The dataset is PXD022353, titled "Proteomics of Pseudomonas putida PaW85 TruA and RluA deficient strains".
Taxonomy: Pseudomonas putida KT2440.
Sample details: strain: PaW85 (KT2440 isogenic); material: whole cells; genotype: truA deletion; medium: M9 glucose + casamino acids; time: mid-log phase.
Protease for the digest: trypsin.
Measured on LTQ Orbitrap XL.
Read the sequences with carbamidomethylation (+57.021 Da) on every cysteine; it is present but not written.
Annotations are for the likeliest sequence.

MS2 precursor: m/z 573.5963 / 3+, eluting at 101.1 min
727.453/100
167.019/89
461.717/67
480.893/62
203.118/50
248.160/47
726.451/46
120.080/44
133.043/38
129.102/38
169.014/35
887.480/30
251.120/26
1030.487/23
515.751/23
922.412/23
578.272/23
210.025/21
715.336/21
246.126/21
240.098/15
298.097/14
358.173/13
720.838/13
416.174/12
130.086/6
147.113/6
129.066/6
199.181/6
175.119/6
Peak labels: immonium F (120.080), y_1-H2O (129.102), y_1-NH3 (130.086), immonium C(cam) (133.043), y_1 (147.113), y_2 (248.160), a_2 (251.120), y_6^2 (358.173), b_3 (416.174), y_12^3 (480.893), y_9^2 (515.751), y_5 (578.272), y_6 (715.336), y_12^2 (720.838), y_9 (1030.487)
Top hit: FMHCLPAFHNSETK
Probability: 99%
Alternative assignments: -
PTMs: only the fixed ones
Calculated mass: 1717.7705 Da
Intensity explained: 43%
Cleavages seen: 7 of 13
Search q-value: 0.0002
Taxon: Pseudomonas putida
Precursor neutral mass: 1717.767 Da
Residues the ladder does not order: F1-M2, C4-L5, P6-F8, N10-E12